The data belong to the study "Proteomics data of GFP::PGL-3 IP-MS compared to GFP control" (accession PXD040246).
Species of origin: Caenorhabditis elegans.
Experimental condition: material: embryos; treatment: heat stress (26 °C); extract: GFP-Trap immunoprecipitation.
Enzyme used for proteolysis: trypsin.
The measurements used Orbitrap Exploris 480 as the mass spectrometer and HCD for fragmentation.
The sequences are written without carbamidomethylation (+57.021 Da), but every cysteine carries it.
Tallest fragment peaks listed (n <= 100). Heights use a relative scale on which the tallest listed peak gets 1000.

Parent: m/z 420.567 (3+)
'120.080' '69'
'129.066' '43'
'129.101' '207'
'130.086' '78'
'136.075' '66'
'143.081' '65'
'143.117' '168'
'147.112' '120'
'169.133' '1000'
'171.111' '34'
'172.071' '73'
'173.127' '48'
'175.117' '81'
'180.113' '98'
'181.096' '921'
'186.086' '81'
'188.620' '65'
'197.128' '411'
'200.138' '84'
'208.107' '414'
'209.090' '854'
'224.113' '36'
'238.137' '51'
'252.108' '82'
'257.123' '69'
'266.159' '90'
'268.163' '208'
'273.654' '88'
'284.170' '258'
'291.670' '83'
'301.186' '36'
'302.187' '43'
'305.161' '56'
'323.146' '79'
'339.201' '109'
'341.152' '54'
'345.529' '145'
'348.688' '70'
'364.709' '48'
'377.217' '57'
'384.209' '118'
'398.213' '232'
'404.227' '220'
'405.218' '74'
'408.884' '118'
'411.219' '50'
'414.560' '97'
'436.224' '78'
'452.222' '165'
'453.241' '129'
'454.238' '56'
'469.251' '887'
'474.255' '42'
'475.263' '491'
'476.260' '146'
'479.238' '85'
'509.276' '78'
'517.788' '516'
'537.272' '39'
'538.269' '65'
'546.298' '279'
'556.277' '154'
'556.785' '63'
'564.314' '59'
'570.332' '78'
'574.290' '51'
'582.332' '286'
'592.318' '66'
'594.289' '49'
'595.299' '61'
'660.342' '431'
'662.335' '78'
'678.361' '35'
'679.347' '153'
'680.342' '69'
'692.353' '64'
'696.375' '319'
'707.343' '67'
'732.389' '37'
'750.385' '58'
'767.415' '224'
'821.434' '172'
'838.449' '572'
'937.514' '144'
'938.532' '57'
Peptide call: QPPVAANIANHK - very high, 99%
Molecular formula: C55H90N18O16
Calculated monoisotopic mass: 1258.6782 Da
Matched intensity: 74%
Bond coverage: 10 of 11
Source protein: Exportin-2 (xpo-2, Q965V4)
Position in protein: 892-903
Organism: Caenorhabditis elegans
Measured neutral mass: 1258.679 Da
Stretches of unproven order: Q1-P2
Fragment assignments:
mz,ion
169.13,internal PV-CO
469.25,y4
209.09,b2-NH3
838.45,y8
517.79,y10²⁺
475.26,b5-H2O
660.34,b7-H2O
208.11,b2-H2O
197.13,internal PV
696.38,y6
582.33,y5
546.30,b6-H2O
284.17,y2
398.21,y3
767.42,y7
404.23,b4-H2O
268.16,internal PVA
129.10,y1-H2O
143.12,internal VA-CO
452.22,y4-NH3
679.35,y6-NH3
345.53,y10³⁺
937.51,y9
453.24,internal PVAAN
147.11,y1
384.21,y7²⁺
339.20,internal PVAA
414.56,prec-H2O³⁺
266.16,y2-H2O
291.67,y5²⁺
252.11,internal NH
186.09,internal AN
323.15,internal ANH
130.09,y1-NH3
509.28,y10-NH3²⁺
348.69,y6²⁺
257.12,internal AAN
143.08,internal AA
564.31,b6
750.39,y7-NH3
305.16,b3-H2O
411.22,y8-NH3²⁺
224.11,internal NH-CO
678.36,b7
171.11,internal VA